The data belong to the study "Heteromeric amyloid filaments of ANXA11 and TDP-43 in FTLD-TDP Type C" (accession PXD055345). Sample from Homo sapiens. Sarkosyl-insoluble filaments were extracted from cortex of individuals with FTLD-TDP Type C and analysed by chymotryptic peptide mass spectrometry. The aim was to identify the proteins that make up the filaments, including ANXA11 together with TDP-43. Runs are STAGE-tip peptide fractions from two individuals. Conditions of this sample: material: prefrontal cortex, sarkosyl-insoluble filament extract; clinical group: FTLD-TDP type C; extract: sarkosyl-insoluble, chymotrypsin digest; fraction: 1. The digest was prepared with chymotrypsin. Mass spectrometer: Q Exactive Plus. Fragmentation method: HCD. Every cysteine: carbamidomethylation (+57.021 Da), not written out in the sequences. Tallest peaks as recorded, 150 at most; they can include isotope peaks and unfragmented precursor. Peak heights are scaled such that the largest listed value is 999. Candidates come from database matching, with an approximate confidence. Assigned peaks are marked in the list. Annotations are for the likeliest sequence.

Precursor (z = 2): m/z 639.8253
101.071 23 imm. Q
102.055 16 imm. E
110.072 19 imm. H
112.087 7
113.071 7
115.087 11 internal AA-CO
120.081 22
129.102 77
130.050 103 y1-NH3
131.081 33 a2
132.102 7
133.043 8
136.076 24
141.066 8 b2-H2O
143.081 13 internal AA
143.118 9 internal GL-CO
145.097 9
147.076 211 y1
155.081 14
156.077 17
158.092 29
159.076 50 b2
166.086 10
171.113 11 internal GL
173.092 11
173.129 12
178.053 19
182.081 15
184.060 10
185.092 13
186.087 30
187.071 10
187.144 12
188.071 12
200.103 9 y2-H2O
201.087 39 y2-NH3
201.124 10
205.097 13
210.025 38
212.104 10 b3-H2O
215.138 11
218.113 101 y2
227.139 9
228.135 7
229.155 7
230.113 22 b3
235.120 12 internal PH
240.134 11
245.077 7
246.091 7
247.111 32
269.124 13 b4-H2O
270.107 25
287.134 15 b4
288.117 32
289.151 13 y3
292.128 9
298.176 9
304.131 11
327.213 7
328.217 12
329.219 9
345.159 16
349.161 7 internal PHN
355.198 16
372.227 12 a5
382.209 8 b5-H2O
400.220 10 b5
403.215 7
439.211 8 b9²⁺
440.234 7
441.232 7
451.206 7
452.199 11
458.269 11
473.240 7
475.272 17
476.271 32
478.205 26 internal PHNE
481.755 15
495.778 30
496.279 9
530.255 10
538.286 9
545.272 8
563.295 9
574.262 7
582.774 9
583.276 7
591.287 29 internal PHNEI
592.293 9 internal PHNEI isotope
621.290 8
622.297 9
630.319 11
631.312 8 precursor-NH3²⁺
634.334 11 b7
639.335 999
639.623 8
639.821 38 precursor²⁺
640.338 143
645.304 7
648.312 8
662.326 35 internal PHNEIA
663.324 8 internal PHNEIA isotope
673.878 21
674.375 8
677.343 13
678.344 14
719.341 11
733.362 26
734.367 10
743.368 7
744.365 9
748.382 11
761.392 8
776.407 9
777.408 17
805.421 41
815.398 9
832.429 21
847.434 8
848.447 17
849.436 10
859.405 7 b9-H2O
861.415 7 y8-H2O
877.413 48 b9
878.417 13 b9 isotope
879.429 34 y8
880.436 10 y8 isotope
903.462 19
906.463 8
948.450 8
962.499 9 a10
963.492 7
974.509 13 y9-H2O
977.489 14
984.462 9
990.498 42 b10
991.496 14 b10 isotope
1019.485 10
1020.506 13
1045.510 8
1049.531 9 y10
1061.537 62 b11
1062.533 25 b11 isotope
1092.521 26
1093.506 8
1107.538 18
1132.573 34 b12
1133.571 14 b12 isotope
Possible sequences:
- SAAGLPHNEIAAQ [99%]
Molecular formula: C54H87N17O19
Monoisotopic mass: 1277.6364 Da
Precursor error: -0.3 ppm
Matched intensity: 34%
Bond coverage: 9 of 12
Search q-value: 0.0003
Observed mass: 1277.636 Da
Specificity: one end was not made by the enzyme
Stretches of unproven order: S1-A2, P6-H7, N8-E9